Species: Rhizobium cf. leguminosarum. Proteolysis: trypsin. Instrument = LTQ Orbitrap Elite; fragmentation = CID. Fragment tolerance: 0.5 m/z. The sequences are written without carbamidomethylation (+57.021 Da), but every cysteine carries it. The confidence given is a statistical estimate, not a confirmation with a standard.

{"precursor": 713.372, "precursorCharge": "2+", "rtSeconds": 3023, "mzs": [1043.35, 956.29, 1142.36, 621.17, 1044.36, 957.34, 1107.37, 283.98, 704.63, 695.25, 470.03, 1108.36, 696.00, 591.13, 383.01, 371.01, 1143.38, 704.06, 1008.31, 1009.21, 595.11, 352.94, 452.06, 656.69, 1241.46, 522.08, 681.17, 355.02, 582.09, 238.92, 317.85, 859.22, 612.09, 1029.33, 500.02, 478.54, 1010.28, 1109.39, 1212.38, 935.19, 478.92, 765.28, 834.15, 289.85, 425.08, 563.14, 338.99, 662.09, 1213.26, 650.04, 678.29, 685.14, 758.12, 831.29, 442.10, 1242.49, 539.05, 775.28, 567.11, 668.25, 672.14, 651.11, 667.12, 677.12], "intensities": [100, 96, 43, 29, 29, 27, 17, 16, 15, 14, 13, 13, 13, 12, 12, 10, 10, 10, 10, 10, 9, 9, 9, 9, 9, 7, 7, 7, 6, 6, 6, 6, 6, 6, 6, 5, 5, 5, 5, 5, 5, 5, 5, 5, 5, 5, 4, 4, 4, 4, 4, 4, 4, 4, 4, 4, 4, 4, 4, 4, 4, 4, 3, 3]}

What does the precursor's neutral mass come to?
1424.729 Da, i.e. (m/z − 1.00728) × 2.

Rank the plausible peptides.
IAVVSPTYGEYAR (99%)

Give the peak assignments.
1043.35: y9+
956.29: y8+
1142.36: y10+
621.17: y11++
1044.36: y9+ iso1
957.34: y8+ iso1
283.98: b3+
383.01: b4+
1143.38: y10+ iso1
704.06: p-H2O++
595.11: y5+
452.06: b5-H2O+
656.69: y12++
1241.46: y11+
522.08: y9++
355.02: a4+
859.22: y7+
478.54: y8++
758.12: y6+
831.29: b8+
442.10: a5+
1242.49: y11+ iso1
567.11: b6+
668.25: b7+

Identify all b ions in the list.
b3, b4, b6, b7 and b8.

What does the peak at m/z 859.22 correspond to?
m/z 859.22 is identified as y7+, representing the last 7 residues (TYGEYAR), charge 1+.